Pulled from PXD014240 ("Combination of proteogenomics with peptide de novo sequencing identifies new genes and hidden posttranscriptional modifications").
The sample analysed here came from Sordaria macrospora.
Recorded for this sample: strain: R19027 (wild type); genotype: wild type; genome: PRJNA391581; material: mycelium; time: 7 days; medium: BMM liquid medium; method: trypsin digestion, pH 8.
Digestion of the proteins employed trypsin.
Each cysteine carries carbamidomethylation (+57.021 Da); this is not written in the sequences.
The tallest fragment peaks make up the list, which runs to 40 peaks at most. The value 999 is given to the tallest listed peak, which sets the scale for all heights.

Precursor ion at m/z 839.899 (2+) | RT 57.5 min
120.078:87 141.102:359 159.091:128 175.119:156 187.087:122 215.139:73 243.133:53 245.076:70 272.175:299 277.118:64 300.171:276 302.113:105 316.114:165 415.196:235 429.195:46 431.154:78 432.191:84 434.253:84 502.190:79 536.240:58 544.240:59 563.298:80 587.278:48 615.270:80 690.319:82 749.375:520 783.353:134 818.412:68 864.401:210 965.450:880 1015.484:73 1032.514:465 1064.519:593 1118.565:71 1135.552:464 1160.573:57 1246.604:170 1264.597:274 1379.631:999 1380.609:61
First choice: LWDEAVTDWEMKR, confident, 99%
Elemental formula: C75H111N19O23S; Calculated monoisotopic mass: 1677.7821 Da; Share of listed intensity explained: 76%; Backbone bonds with an ion: 11 of 12; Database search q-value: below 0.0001; From protein: Glutamine synthetase (SMACR_05987, A0A8S8ZW67); Measured neutral mass: 1677.783 Da; Order not shown by the fragments: M11-K12
Assigned peaks: 159.091 immonium W, 175.119 y(1), 245.076 internal DE, 272.175 a(2), 300.171 b(2), 302.113 internal WD, 316.114 internal DEA, 415.196 b(3), 431.154 internal WDE, 434.253 y(3), 502.190 internal WDEA, 544.240 b(4), 563.298 y(4), 587.278 a(5), 615.270 b(5), 690.319 y(11)^2, 749.375 y(5), 783.353 y(12)^2, 864.401 y(6), 965.450 y(7), 1064.519 y(8), 1135.552 y(9), 1264.597 y(10), 1379.631 y(11)